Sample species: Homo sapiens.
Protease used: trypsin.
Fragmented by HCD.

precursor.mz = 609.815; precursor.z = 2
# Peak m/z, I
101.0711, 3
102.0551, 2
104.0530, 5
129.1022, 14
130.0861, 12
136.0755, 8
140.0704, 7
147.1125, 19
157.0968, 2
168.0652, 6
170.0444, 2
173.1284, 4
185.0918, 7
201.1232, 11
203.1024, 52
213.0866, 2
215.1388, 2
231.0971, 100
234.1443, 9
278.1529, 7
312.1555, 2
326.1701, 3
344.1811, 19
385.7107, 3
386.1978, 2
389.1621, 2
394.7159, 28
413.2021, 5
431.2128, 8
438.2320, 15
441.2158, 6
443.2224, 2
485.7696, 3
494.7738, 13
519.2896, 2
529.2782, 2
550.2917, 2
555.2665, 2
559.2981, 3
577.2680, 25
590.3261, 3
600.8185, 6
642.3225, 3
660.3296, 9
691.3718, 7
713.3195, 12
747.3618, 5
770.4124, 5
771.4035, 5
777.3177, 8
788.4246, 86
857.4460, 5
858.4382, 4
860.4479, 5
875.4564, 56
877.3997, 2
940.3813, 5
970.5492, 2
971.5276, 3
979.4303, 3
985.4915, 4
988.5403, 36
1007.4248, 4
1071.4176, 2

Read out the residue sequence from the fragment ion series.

Precursor (2+) at m/z 609.815: neutral mass 1217.615 Da.

Here is the y series, read from the C-terminus and starting from water plus a proton (19.018):
y1 147.1125: +128.0947 = K
y2 234.1443: +87.0318 = S
y4 519.2896: +285.1453 = a gap consistent with E + R, or V + W
y5 590.3261: +71.0365 = A
y6 691.3718: +101.0457 = T
y7 788.4246: +97.0528 = P
y8 875.4564: +87.0318 = S
y9 988.5403: +113.0839 = L/I
MH+ - last y ion: 230.08 = a gap consistent with E + T

b-ion series, N-terminus onward, starting at 1.007 (a proton):
b2 231.0971: +230.0898 = a gap consistent with E + T, or M + V
b3 344.1811: +113.0840 = L/I
b4 431.2128: +87.0317 = S
b(n) 985.4915: +554.2787 = an unread stretch
What remains between the final b ion and the whole peptide (MH+, less water)? 215.12 = a gap consistent with K + S

Sequence with mass gaps: {230.0898}LSPTA{285.1453}SK. Read L as L or I.

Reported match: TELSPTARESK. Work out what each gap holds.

Gap 230.0898 -> TE (230.090)
Gap 285.1453 -> RE (285.144)
Whole peptide: calculated 1217.625 Da, measured 1217.615.

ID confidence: 0.90
Interpreted peaks: {"102.0551": "immonium E", "129.1022": "y1-H2O", "130.0861": "y1-NH3", "147.1125": "y1", "157.0968": "int(SP-CO)", "173.1284": "int(LS-CO)", "185.0918": "int(SP)", "201.1232": "int(LS)", "203.1024": "a2", "213.0866": "b2-H2O", "231.0971": "b2", "234.1443": "y2", "326.1701": "b3-H2O", "344.1811": "b3", "385.7107": "y7-H2O^2", "394.7159": "y7^2", "413.2021": "b4-H2O", "431.2128": "b4", "438.2320": "y8^2", "485.7696": "y9-H2O^2", "494.7738": "y9^2", "519.2896": "y4", "550.2917": "y10-H2O^2", "559.2981": "y10^2", "590.3261": "y5", "600.8185": "parent-H2O^2", "642.3225": "int(PTARES)", "691.3718": "y6", "770.4124": "y7-H2O", "771.4035": "y7-NH3", "788.4246": "y7", "857.4460": "y8-H2O", "858.4382": "y8-NH3", "875.4564": "y8", "985.4915": "b9", "988.5403": "y9"}